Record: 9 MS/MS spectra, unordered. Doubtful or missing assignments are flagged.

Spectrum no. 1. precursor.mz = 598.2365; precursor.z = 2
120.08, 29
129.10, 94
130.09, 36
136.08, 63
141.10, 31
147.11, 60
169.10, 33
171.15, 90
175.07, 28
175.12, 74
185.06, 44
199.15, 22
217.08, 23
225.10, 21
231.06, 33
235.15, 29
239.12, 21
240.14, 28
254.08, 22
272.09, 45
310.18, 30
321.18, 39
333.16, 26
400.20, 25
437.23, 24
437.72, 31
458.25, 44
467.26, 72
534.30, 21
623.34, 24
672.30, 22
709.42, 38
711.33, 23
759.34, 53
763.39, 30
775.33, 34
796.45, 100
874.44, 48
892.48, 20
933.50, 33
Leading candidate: DSSM[+15.9949]SGYMSSK - probable
Mods: oxidation on M4
Order not shown by the fragments: D1-M4, G6-M8
Annotation:
ion	m/z
y1-18	129.10
y1-17	130.09
imm. Y	136.08
y1	147.11
a2	175.07
b2-18	185.06
b3-18	272.09
y3	321.18
y6	672.30
y7	759.34

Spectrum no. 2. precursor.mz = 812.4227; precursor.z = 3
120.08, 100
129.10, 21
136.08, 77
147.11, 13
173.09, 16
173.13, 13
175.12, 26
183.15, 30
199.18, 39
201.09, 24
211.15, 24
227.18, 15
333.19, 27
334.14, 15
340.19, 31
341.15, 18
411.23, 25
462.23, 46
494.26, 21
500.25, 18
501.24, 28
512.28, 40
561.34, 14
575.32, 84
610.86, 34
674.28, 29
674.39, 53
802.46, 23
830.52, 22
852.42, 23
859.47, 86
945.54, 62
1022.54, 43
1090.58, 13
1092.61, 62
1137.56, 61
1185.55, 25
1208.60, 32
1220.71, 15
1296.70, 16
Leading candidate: LIPIEATPENFADYGQVIEASR as its M+2 isotope - probable
Mods: none
Order not shown by the fragments: P3-F11, G15-Q16, A20-S21
Annotation:
ion	m/z
imm. F	120.08
imm. Y	136.08
internal AT	173.09
y1	175.12
internal IP-28	183.15
a2	199.18
internal EA	201.09
internal IP	211.15
b2	227.18
y3	333.19
internal FAD	334.14
internal PIE	340.19
internal PEN	341.15
internal PIEA	411.23
y4	462.23
internal PIEAT	512.28
y5	575.32
y6	674.39
y8	859.47
y9	1022.54
y10	1137.56
y11	1208.60
b12	1296.70

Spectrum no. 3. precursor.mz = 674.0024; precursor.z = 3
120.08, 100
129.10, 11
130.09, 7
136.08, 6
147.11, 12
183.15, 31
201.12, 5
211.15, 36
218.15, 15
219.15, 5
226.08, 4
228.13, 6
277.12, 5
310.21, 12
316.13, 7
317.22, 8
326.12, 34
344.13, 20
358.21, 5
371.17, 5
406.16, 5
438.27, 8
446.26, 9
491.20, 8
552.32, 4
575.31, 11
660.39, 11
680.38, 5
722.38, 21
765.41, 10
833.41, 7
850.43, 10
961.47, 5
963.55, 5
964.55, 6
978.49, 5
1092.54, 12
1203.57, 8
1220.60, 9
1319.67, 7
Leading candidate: C[+39.9949]TVFPLVQNQQFEEVAK - favoured
Annotation:
ion	m/z
imm. F	120.08
y1-18	129.10
y1-17	130.09
y1	147.11
internal PL-28	183.15
y2-17	201.12
internal PL	211.15
y2	218.15
internal VQ	228.13
internal FE	277.12
internal PLV	310.21
a3	316.13
y3	317.22
b3-18	326.12
b3	344.13
internal FPL	358.21
internal QNQ	371.17
internal FEE	406.16
internal PLVQ	438.27
y4	446.26
b4	491.20
internal PLVQN	552.32
y5	575.31
internal PLVQNQ	680.38
y6	722.38
y13^2+	765.41
y7-17	833.41
y7	850.43
y8-17	961.47
y8	978.49
y9	1092.54
y10-17	1203.57
y10	1220.60
y11	1319.67

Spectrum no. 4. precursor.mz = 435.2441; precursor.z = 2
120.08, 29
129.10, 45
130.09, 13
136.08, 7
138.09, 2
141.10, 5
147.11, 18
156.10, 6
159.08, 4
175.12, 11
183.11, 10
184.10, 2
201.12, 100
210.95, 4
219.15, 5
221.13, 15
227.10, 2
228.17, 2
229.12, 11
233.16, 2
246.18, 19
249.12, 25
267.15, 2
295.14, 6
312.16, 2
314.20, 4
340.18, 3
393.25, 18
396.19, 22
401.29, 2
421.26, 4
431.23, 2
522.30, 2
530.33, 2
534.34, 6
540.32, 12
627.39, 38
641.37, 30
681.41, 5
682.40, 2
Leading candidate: DLTFFVK - secure
Mods: none
Order not shown by the fragments: D1-L2
Annotation:
ion	m/z
imm. F	120.08
y1-18	129.10
y1-17	130.09
y1	147.11
a2	201.12
internal TF-28	221.13
y2-18	228.17
b2	229.12
y2	246.18
internal TF	249.12
internal FF-28	267.15
internal FF	295.14
b3-18	312.16
y3	393.25
internal TFF	396.19
y4	540.32
y5	641.37

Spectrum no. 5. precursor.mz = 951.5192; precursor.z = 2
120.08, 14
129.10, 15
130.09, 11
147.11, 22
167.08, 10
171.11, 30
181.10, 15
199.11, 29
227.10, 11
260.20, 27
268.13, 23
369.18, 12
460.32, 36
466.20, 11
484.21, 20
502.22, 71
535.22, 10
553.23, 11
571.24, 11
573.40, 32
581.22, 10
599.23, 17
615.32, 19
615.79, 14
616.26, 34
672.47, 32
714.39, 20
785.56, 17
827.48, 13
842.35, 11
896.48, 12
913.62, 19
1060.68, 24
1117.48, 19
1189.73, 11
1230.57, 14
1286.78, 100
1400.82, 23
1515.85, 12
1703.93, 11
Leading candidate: PTSTDNPEFQIVLSIIK - secure
Mods: none
Order not shown by the fragments: P1-T2, S3-T4, S14-I15
Annotation:
ion	m/z
imm. F	120.08
y1-18	129.10
y1-17	130.09
y1	147.11
a2	171.11
b2-18	181.10
b2	199.11
internal PE	227.10
y2	260.20
b3-18	268.13
b4-18	369.18
y4	460.32
b5-18	484.21
b5	502.22
y5	573.40
b6-17	599.23
internal PEFQI	615.32
b6	616.26
y6	672.47
internal PEFQIV	714.39
y7	785.56
b8	842.35
y8	913.62
y9	1060.68
b10	1117.48
y10	1189.73
b11	1230.57
y11	1286.78
y12	1400.82
y13	1515.85
y15	1703.93

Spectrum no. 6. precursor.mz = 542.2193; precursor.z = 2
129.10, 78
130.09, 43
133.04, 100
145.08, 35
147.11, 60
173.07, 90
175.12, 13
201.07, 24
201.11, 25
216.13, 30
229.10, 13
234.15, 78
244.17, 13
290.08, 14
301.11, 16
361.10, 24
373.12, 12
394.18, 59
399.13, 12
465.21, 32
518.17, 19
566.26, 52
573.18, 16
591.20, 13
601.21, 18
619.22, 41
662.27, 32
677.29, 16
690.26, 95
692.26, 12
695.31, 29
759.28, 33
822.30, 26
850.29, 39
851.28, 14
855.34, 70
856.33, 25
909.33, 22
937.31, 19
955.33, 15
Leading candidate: no reliable match

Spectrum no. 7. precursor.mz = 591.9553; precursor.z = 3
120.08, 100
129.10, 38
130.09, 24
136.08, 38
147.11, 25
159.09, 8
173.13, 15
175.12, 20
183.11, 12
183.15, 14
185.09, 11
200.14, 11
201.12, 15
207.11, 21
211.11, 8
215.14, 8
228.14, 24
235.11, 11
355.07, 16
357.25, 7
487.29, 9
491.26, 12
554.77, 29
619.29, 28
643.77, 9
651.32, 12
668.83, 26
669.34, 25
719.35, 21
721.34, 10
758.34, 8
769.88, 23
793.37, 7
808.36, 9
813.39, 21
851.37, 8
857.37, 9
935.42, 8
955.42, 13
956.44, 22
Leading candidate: FSTTVEGVFAAGDC[+57.0215]RR as its M+1 isotope - secure
Mods: carbamidomethylation on C14
Order not shown by the fragments: G7-D13, C14-R15
Annotation:
ion	m/z
imm. F	120.08
internal TV-28	173.13
y1	175.12
internal TV-18	183.11
internal TV	201.12
a2	207.11
b2	235.11
y3	491.26
y10^2+	554.77
y11^2+	619.29
y12^2+	668.83
y13^2+	719.35
y14^2+	769.88
y15^2+	813.39
y8-17	935.42

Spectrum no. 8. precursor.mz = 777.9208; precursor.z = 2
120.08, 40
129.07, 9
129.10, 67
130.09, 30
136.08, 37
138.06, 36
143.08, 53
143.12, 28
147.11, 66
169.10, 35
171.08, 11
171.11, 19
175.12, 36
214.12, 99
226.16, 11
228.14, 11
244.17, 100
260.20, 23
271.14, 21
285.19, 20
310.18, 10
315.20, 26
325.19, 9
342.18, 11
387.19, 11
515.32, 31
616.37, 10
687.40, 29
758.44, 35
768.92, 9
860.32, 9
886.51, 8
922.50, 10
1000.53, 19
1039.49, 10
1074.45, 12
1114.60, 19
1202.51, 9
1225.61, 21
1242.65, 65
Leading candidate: AAAVGANNQAAQS[+27.9949]ILK - probable
Mods: formylation on S13
Order not shown by the fragments: G5-A6, Q12-I14
Annotation:
ion	m/z
internal GA	129.07
y1-18	129.10
y1-17	130.09
b2	143.08
internal AV-28	143.12
y1	147.11
internal AV	171.11
b3	214.12
internal AVG	228.14
y2	260.20
internal QAA	271.14
internal VGAN	342.18
y5	616.37
y6	687.40
y7	758.44
precursor-18^2+	768.92
y8	886.51
y9	1000.53
y10	1114.60
y12-17	1225.61
y12	1242.65

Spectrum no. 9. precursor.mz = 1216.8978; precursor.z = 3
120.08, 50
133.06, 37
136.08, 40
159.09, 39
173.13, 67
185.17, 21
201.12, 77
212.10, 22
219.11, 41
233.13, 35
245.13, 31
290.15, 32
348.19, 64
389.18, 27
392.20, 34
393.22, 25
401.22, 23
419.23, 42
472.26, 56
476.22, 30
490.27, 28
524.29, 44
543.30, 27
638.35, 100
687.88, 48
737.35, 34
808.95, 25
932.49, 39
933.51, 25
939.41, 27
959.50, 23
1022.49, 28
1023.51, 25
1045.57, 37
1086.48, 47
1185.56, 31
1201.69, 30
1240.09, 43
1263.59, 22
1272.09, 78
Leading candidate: TVFAAADADGSVPFFWGTDAEGHLVFSDNTEM[+15.9949]VK as its M+1 isotope - probable
Mods: oxidation on M32
Order not shown by the fragments: T1-V2, A6-V12, P13-L24, S27-D28, N29-E31, M32-K34
Annotation:
ion	m/z
imm. F	120.08
imm. W	159.09
a2	173.13
b2	201.12
internal FA	219.11
internal PF	245.13
internal FAA	290.15
b3	348.19
internal PFF	392.20
y3	393.22
b4-18	401.22
b4	419.23
b5-18	472.26
b5	490.27
b6-18	543.30
y6	737.35
y8	939.41
y9-64	1022.49
y9	1086.48
y10	1185.56
y22-64^2+	1240.09
y22-17^2+	1263.59
y22^2+	1272.09

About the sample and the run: Sample organism: Arabidopsis thaliana. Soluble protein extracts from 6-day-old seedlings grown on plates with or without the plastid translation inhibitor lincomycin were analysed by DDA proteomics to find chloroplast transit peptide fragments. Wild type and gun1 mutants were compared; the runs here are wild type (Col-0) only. Cleavage enzyme: trypsin. Note that the instrument was Q Exactive.